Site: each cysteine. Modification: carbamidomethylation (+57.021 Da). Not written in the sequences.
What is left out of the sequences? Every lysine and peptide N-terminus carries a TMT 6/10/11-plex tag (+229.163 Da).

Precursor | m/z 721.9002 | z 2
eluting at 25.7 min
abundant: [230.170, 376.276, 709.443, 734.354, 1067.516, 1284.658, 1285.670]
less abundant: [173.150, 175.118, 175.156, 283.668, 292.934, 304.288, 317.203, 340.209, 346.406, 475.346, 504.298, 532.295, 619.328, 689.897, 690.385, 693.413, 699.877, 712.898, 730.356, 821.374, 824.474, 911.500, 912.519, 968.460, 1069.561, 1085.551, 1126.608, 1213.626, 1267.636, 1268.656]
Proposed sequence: SGGTSDSFVK - 99%
Mods: only the fixed ones
Calculated monoisotopic mass: 1441.7819 Da
Share of listed intensity explained: 63%
Cleavages seen: 8 of 9
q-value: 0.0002
Protein match: Synaptotagmin-like protein 4 (Sytl4, Q8VHQ7)
Precursor neutral mass: 1441.786 Da
Order taken from the database: G3-T4
Annotated peaks:
376.28: y1
475.35: y2
709.44: y4
824.47: y5
911.50: y6
1069.56: y8
1126.61: y9
317.20: b1
532.30: b4
619.33: b5
734.35: b6
821.37: b7
968.46: b8
1067.52: b9
504.30: a4
712.90: parent-H2O++
230.17: tag ion

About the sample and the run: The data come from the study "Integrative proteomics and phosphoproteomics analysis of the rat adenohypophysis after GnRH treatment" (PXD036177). The sample under study is from Rattus norvegicus. Enzyme used for proteolysis: trypsin. These are HCD spectra acquired on Q Exactive HF.